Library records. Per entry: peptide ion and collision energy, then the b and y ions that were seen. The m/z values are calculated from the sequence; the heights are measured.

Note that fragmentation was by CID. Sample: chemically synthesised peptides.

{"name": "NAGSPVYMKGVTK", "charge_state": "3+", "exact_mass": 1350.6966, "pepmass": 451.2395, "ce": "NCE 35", "mz": [147.113, 174.118, 186.087, 243.109, 248.160, 330.141, 332.197, 347.229, 404.250, 413.728, 427.194, 463.262, 474.734, 503.245, 511.789, 526.262, 532.345, 552.779, 555.305, 583.816, 603.303, 619.334, 663.386, 689.325, 820.366, 826.449, 925.518, 1005.482, 1022.570], "i": [1, 1, 8, 1, 1, 1, 1, 1, 1, 2, 1, 1, 1, 1, 16, 1, 1, 1, 14, 100, 1, 6, 1, 1, 1, 1, 1, 1, 1], "label": ["y1+", "y3++", "b2+", "b3+", "y2+", "b4+", "y6++", "y3+", "y4+", "y7++", "b5+", "y8++", "b9++", "b10++", "y9++", "b6+", "y5+", "b11++", "y10++", "y11++", "b12++", "y12++", "y6+", "b7+", "b8+", "y7+", "y8+", "b10+", "y9+"]}

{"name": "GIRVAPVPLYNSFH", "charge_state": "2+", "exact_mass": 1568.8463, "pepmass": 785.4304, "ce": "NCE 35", "mz": [303.145, 327.214, 347.224, 390.177, 395.750, 426.282, 439.214, 452.292, 497.319, 504.220, 533.824, 537.274, 572.793, 590.846, 594.372, 622.327, 634.362, 667.283, 693.441, 700.378, 707.896, 756.920, 780.367, 790.493, 877.420, 903.577, 976.489, 1066.641, 1073.542, 1144.579, 1180.684, 1243.647, 1267.716, 1399.748, 1414.784], "i": [7, 7, 1, 6, 2, 3, 1, 2, 16, 9, 3, 1, 1, 2, 2, 1, 6, 17, 100, 5, 3, 3, 1, 1, 78, 23, 1, 24, 20, 5, 16, 5, 15, 1, 72], "label": ["y2+", "b3+", "b7++", "y3+", "b8++", "b4+", "y7++", "b9++", "b5+", "y4+", "b10++", "y9++", "y10++", "b11++", "b6+", "y11++", "b12++", "y5+", "b7+", "y12++", "b13++", "y13++", "y6+", "b8+", "y7+", "b9+", "y8+", "b10+", "y9+", "y10+", "b11+", "y11+", "b12+", "y12+", "b13+"]}

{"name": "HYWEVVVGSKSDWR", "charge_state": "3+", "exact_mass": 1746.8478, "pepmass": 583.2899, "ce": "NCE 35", "mz": [175.119, 181.103, 238.616, 244.108, 282.132, 301.130, 308.629, 346.180, 358.164, 361.198, 389.696, 407.698, 418.206, 457.232, 467.741, 476.225, 485.743, 487.209, 517.275, 529.259, 563.257, 566.809, 593.306, 616.251, 631.330, 636.822, 691.352, 694.336, 715.320, 724.370, 778.384, 787.375, 805.902, 814.388, 835.406, 913.457, 934.474, 970.478, 1033.542, 1057.510, 1132.611, 1261.654, 1272.637], "i": [2, 1, 1, 1, 1, 14, 1, 1, 1, 78, 2, 1, 4, 1, 4, 3, 1, 2, 2, 1, 9, 5, 2, 3, 4, 1, 3, 100, 9, 29, 5, 2, 25, 9, 10, 4, 5, 1, 1, 2, 1, 1, 1], "label": ["y1+", "y2++", "y3++", "b3++", "y4++", "b2+", "b4++", "y5++", "b5++", "y2+", "y6++", "b6++", "y7++", "b7++", "y8++", "y3+", "b8++", "b3+", "y9++", "b9++", "y4+", "y10++", "b10++", "b4+", "y11++", "b11++", "y5+", "b12++", "b5+", "y12++", "y6+", "b13++", "y13++", "b6+", "y7+", "b7+", "y8+", "b8+", "y9+", "b9+", "y10+", "y11+", "b11+"]}

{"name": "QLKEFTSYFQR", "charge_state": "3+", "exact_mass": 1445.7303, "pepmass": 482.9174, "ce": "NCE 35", "mz": [152.092, 175.119, 185.626, 225.627, 242.150, 250.147, 303.178, 307.158, 323.682, 350.674, 370.245, 374.205, 401.198, 417.721, 450.246, 474.732, 499.253, 499.287, 572.787, 603.301, 613.309, 636.817, 646.356, 659.843, 700.341, 747.404, 801.389, 834.436, 948.457, 997.499, 1077.500], "i": [1, 3, 1, 8, 2, 1, 19, 27, 2, 36, 1, 14, 13, 10, 100, 1, 12, 12, 4, 11, 50, 4, 4, 4, 45, 9, 3, 7, 1, 2, 1], "label": ["y2++", "y1+", "b3++", "y3++", "b2+", "b4++", "y2+", "y4++", "b5++", "y5++", "b3+", "b6++", "y6++", "b7++", "y3+", "y7++", "b8++", "b4+", "b9++", "y9++", "y4+", "b10++", "b5+", "y10++", "y5+", "b6+", "y6+", "b7+", "y7+", "b8+", "y8+"]}

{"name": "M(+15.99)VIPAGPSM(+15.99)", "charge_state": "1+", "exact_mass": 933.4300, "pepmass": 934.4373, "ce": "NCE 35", "mz": [350.138, 360.195, 407.159, 457.248, 478.197, 528.285, 575.249, 585.307, 682.359, 688.333, 769.391, 787.402], "i": [4, 3, 9, 1, 1, 2, 100, 4, 1, 9, 17, 1], "label": ["y3+", "b3+", "y4+", "b4+", "y5+", "b5+", "y6+", "b6+", "b7+", "y7+", "b8+", "y8+"]}

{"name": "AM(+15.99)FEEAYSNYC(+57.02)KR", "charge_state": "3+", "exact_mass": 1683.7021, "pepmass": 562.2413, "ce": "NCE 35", "mz": [175.119, 219.080, 303.214, 313.658, 366.148, 414.195, 463.245, 495.191, 495.727, 531.245, 595.767, 624.233, 626.308, 660.288, 733.822, 755.802, 807.340, 827.383, 858.334, 945.366, 990.446, 1061.483], "i": [1, 4, 1, 1, 2, 2, 1, 1, 3, 5, 7, 1, 1, 7, 100, 1, 2, 1, 1, 1, 1, 1], "label": ["y1+", "b2+", "y2+", "y4++", "b3+", "y6++", "y3+", "b4+", "y7++", "y8++", "y9++", "b5+", "y4+", "y10++", "y11++", "b12++", "y12++", "y6+", "b7+", "b8+", "y7+", "y8+"]}

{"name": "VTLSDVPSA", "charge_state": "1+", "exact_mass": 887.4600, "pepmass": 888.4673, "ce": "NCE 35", "mz": [274.140, 314.207, 373.208, 401.239, 488.235, 516.266, 575.267, 615.335, 688.351, 712.388, 789.399, 799.420], "i": [3, 1, 3, 3, 2, 11, 1, 100, 3, 2, 1, 16], "label": ["y3+", "b3+", "y4+", "b4+", "y5+", "b5+", "y6+", "b6+", "y7+", "b7+", "y8+", "b8+"]}

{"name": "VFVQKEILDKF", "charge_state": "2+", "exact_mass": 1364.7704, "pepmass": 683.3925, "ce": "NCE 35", "mz": [247.144, 294.181, 318.192, 346.213, 366.208, 409.208, 446.761, 474.271, 479.292, 510.790, 522.292, 560.324, 600.853, 602.366, 633.858, 635.376, 731.409, 764.419, 844.493, 892.514, 957.577, 1020.572, 1072.604, 1119.641, 1200.699, 1266.709], "i": [54, 50, 1, 16, 1, 29, 3, 11, 3, 6, 37, 100, 53, 11, 70, 27, 27, 33, 57, 58, 68, 39, 96, 47, 5, 2], "label": ["b2+", "y2+", "y5++", "b3+", "b6++", "y3+", "y7++", "b4+", "b8++", "y8++", "y4+", "y9++", "b10++", "b5+", "y10++", "y5+", "b6+", "y6+", "b7+", "y7+", "b8+", "y8+", "b9+", "y9+", "b10+", "y10+"]}

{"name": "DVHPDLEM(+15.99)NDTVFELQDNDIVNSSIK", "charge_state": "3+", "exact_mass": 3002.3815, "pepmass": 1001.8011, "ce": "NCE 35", "mz": [324.190, 339.166, 347.229, 352.162, 434.261, 438.245, 449.214, 477.205, 495.267, 534.227, 548.304, 564.241, 591.740, 616.810, 642.264, 647.372, 673.352, 677.325, 691.798, 737.873, 760.456, 765.332, 806.368, 811.407, 829.854, 860.941, 875.483, 886.396, 911.465, 950.425, 953.403, 989.526, 1007.939, 1064.960, 1067.446, 1099.518, 1104.553, 1122.474, 1179.016, 1182.473, 1220.581, 1228.550, 1232.612, 1283.521, 1285.571, 1326.621, 1329.087, 1345.696, 1372.603, 1382.589, 1395.150, 1429.145, 1444.685, 1474.738, 1529.658, 1621.807, 1658.700, 1720.875, 1771.784, 1899.843], "i": [1, 1, 6, 2, 18, 1, 1, 2, 1, 1, 53, 1, 2, 9, 11, 61, 19, 5, 14, 9, 25, 25, 9, 32, 64, 7, 26, 88, 4, 60, 10, 48, 3, 16, 5, 4, 92, 35, 75, 13, 25, 100, 73, 10, 45, 5, 24, 30, 15, 62, 1, 9, 2, 18, 17, 14, 18, 1, 10, 2], "label": ["y6++", "b6++", "y3+", "b3+", "y4+", "y8++", "b4+", "b8++", "y9++", "b9++", "y5+", "b5+", "b10++", "y11++", "b11++", "y6+", "y12++", "b6+", "b12++", "y13++", "y7+", "b13++", "b7+", "y14++", "b14++", "y15++", "y8+", "b15++", "y16++", "b16++", "b8+", "y9+", "b17++", "b18++", "b9+", "y19++", "y10+", "b19++", "b20++", "b10+", "y21++", "b21++", "y11+", "b11+", "b22++", "y23++", "b23++", "y12+", "b24++", "b12+", "y24++", "b25++", "y25++", "y13+", "b13+", "y14+", "b14+", "y15+", "b15+", "b16+"]}

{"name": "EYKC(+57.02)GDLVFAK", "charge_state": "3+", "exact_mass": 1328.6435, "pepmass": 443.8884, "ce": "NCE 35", "mz": [147.113, 183.113, 211.108, 218.150, 232.647, 289.189, 291.123, 293.113, 319.634, 346.703, 365.218, 375.213, 421.208, 464.287, 483.223, 519.276, 556.758, 577.371, 581.239, 600.808, 638.260, 692.398, 749.419, 753.287, 866.371, 965.440], "i": [6, 4, 1, 4, 12, 23, 2, 3, 1, 4, 100, 2, 5, 68, 4, 4, 1, 21, 1, 7, 1, 2, 1, 1, 1, 1], "label": ["y1+", "y3++", "b3++", "y2+", "y4++", "y5++", "b4++", "b2+", "b5++", "y6++", "y3+", "y7++", "b3+", "y4+", "b8++", "y9++", "b9++", "y5+", "b4+", "y10++", "b5+", "y6+", "y7+", "b6+", "b7+", "b8+"]}

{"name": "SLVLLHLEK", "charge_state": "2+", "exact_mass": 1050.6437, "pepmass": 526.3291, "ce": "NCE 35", "mz": [201.123, 276.155, 300.192, 320.195, 332.213, 376.737, 388.755, 389.239, 413.276, 426.271, 482.813, 526.298, 526.360, 639.382, 663.419, 752.466, 776.503, 851.535, 905.545, 964.619], "i": [33, 6, 34, 1, 1, 3, 1, 15, 17, 100, 6, 1, 1, 59, 12, 98, 12, 78, 20, 1], "label": ["b2+", "y2+", "b3+", "y5++", "b6++", "y6++", "b7++", "y3+", "b4+", "y7++", "y8++", "y4+", "b5+", "y5+", "b6+", "y6+", "b7+", "y7+", "b8+", "y8+"]}